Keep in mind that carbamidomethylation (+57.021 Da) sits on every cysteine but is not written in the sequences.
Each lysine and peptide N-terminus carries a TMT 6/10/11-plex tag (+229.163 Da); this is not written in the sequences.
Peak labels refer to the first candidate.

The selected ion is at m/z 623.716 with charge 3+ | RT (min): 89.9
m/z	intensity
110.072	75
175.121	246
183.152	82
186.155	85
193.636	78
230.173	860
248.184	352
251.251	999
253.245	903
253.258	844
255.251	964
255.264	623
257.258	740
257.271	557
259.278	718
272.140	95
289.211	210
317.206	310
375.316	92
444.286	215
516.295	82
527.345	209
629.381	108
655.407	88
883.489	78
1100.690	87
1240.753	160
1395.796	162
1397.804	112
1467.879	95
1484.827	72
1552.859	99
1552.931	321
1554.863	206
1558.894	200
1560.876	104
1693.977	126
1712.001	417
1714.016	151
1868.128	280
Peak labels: 175.121 (y1), 230.173 (intact tag), 272.140 (y2-NH3), 289.211 (a1), 317.206 (b1), 516.295 (y4), 527.345 (b3), 629.381 (y5), 655.407 (b4), 883.489 (b6), 1100.690 (y7), 1240.753 (b7), 1467.879 (b9), 1552.931 (y11)
Assignment: SPLQNNKININR
Est. probability: 90%
Modifications: only the fixed ones
Elemental formula: C75[13C]8H143N23[15N]2O23
Monoisotopic mass: 1868.0998 Da
Cleavages seen: 9 of 11
Observed mass: 1868.126 Da

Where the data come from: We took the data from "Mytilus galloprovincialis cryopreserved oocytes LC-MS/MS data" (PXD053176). The biological source of the sample is Mytilus galloprovincialis. Conditions of this sample: material: oocytes; multiplexed conditions: seawater control, DMSO 1.5 M, ethylene glycol 1.5 M, each cryoprotectant with flash freezing or monitored slow freezing; fraction: 8. Digestion of the proteins employed trypsin. The data come from LTQ Orbitrap Elite.